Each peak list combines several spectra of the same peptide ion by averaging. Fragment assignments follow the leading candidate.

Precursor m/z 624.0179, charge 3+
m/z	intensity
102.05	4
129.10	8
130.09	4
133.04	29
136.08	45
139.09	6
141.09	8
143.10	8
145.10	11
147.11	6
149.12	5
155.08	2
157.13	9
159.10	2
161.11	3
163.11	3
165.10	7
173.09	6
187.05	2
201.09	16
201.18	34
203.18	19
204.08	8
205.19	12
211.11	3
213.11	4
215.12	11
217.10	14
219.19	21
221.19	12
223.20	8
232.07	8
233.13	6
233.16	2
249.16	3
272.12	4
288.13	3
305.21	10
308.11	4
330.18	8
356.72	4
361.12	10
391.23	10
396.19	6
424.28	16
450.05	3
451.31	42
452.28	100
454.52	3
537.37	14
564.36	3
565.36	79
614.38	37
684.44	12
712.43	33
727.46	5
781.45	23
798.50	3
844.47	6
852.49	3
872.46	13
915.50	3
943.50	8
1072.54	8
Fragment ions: 451.31 is y1 +K(itraq8), 614.38 is y2 +Y, 727.46 is y3 +I, 798.50 is y4 +A, 452.28 is b1 +(itraq8)-F, 565.36 is b2 +L, 712.43 is b3 +F, 872.46 is b4 +C(cam), 943.50 is b5 +A, 1072.54 is b6 +E, 424.28 is a1, 537.37 is a2, 684.44 is a3, 844.47 is a4, 915.50 is a5, 173.09 is int. AE-CO, 201.09 is int. AE, 204.08 is int. C(cam)A-CO, 232.07 is int. C(cam)A, 272.12 is int. AEA, 308.11 is int. FC(cam), 361.12 is int. C(cam)AE, 102.05 is immonium E, 133.04 is immonium C(cam), 136.08 is immonium Y, 305.21 is tag ion
Putative peptide: (itraq8)-FLFC(cam)AEAIYK(itraq8)
Conf.: very strong
Mods: an iTRAQ 8-plex tag on the N-terminus, carbamidomethylation on C4 and an iTRAQ 8-plex tag on K10; Calculated monoisotopic mass: 1869.0320 Da; Backbone bonds with an ion: 9 of 9; Protein match: Ribulose bisphosphate carboxylase large chain (rbcL, O03042); Organism: Arabidopsis thaliana; Stretches of unproven order: none

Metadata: Species sampled: Arabidopsis thaliana. Fragmented using HCD.